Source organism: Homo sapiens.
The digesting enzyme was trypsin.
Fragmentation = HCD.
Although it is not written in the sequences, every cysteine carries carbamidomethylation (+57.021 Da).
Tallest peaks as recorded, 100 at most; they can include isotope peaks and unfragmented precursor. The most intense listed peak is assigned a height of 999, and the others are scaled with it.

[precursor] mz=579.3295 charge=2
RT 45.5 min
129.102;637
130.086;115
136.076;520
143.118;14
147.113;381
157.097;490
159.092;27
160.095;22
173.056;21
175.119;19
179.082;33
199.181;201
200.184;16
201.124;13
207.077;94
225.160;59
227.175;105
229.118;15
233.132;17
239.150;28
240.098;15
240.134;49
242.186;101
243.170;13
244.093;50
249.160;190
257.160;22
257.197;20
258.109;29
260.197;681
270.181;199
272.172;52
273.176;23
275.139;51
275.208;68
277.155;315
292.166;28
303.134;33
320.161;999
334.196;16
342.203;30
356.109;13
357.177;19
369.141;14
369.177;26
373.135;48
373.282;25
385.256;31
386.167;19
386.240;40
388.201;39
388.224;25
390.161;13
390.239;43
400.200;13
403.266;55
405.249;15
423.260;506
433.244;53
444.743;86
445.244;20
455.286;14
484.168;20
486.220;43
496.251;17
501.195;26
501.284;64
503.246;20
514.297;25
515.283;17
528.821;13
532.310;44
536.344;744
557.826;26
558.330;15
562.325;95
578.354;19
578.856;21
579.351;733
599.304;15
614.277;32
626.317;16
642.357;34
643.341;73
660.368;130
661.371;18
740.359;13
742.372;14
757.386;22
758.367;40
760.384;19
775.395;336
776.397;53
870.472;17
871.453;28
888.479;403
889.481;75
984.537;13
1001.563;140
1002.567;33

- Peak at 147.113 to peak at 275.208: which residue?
  The difference is 128.095, which corresponds to lysine (K), residue mass 128.095.

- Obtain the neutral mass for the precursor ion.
  1156.644 Da; that is (m/z − 1.00728) times 2.

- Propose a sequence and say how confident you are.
  [+43.0058]-LLLDQEQKK, almost certain

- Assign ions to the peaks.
  a1	129.102
b1	157.097
y7	888.479
y1	147.113
y6	775.395
b2	270.181
y8	1001.563
y5	660.368
y1-NH3	130.086
a2	242.186
y7(2+)	444.743
y7 M+1	889.481
y5-NH3	643.341
y2	275.208
y8(2+)	501.284
y3	403.266
y6 M+1	776.397
DQE internal	373.135
y4	532.310
LDQE internal	486.220
y3-NH3	386.240
y6-NH3	758.367
y6(2+)	388.201
y5-H2O	642.357
y8 M+1	1002.567
y3-H2O	385.256
LLD internal	342.203
y7-NH3	871.453
DQEQ internal	501.195
y4-H2O	514.297
y6-H2O	757.386
y2-H2O	257.197
y7(2+) M+1	445.244
LDQ internal	357.177
QEQ internal	386.167
y5 M+1	661.371
y4-NH3	515.283
y7-H2O	870.472
y8-NH3	984.537